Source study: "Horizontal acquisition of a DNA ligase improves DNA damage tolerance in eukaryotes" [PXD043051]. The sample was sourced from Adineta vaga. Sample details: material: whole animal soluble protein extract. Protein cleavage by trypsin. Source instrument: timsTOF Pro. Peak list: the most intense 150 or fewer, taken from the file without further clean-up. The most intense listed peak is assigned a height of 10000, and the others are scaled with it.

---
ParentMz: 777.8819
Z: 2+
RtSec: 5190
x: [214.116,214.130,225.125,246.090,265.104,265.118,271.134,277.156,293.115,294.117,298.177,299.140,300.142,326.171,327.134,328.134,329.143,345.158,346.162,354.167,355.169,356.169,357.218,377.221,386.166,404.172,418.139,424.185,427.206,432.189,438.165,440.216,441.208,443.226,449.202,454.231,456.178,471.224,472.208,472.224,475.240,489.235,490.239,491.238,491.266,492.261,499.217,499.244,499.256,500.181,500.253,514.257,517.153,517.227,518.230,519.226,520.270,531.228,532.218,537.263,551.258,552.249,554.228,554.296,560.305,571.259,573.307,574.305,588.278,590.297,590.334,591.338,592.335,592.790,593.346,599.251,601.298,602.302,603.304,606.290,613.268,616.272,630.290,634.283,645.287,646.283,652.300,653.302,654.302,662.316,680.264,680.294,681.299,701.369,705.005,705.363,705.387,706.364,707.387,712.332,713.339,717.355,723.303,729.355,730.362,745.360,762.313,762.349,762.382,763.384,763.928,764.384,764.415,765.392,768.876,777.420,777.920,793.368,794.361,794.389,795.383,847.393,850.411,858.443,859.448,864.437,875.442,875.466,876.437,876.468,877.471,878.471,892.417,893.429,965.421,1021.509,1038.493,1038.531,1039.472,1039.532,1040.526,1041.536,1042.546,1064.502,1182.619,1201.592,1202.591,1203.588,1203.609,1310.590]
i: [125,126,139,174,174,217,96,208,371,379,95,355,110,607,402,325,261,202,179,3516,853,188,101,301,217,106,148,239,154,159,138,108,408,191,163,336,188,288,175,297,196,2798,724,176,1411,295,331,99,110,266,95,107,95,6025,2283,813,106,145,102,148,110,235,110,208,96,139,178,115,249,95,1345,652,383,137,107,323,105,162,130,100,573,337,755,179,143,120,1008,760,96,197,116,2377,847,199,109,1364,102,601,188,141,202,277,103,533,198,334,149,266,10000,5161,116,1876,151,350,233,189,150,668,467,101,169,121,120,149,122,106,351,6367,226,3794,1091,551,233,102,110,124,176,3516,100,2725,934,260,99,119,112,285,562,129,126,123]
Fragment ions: y3+ at 377.22 | y4+ at 491.27 | y5+ at 590.33 | y6+ at 705.36 | y7+ at 762.38 | y8+ at 875.47 | y9+ at 1038.53 | y10+ at 1201.59 | y10++ at 601.30 | b2+ at 225.13 | b3+ at 354.17 | b4+ at 517.23 | b5+ at 680.29 | b6+ at 793.37 | b7+ at 850.41 | b8+ at 965.42 | b9+ at 1064.50 | y5-NH3+ at 573.31 | y7-NH3+ at 745.36 | y8-NH3+ at 858.44 | y9-NH3+ at 1021.51 | y10-NH3++ at 592.79 | b4-H2O+ at 499.22 | a3+ at 326.17 | a4+ at 489.24 | a5+ at 652.30 | prec-H2O++ at 768.88 | internal NM at 246.09 | internal EY-CO at 265.12 | internal YL at 277.16 | internal EY at 293.12 | internal YY-CO at 299.14 | internal YY at 327.13 | internal DVN at 329.14 | internal VNM at 345.16 | internal GDVN at 386.17 | internal EYY-H2O at 438.17 | internal YYL at 440.22 | internal YLGD at 449.20 | internal EYY at 456.18 | internal YY-CO isotope at 300.14 | b3+ isotope at 355.17 | b3+ 2nd isotope at 356.17 | a4+ isotope at 490.24 | b4+ isotope at 518.23 | y5-NH3+ isotope at 574.31 | y5+ isotope at 591.34 | a5+ isotope at 653.30 | a5+ 2nd isotope at 654.30 | b5+ isotope at 681.30 | y6+ isotope at 706.36 | y7+ isotope at 763.38 | y7+ 2nd isotope at 764.38 | y7+ 3rd isotope at 765.39 | y8-NH3+ isotope at 859.45 | y8+ isotope at 876.47 | y8+ 2nd isotope at 877.47 | y8+ 3rd isotope at 878.47 | y9+ isotope at 1039.53 | y9+ 2nd isotope at 1040.53 | y9+ 3rd isotope at 1041.54
Hits:
#1 [Gln->pyro-Glu]-QIEYYLGDVNMVK (secure)
Modifications: cyclisation to pyroglutamate on the N-terminus
Molecular formula: C71H107N15O22S
Calculated monoisotopic mass: 1553.7436 Da
Share of listed intensity explained: 80%
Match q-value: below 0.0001
Neutral mass: 1553.749 Da
Residues whose order the peaks leave open: Q1-I2, M11-K13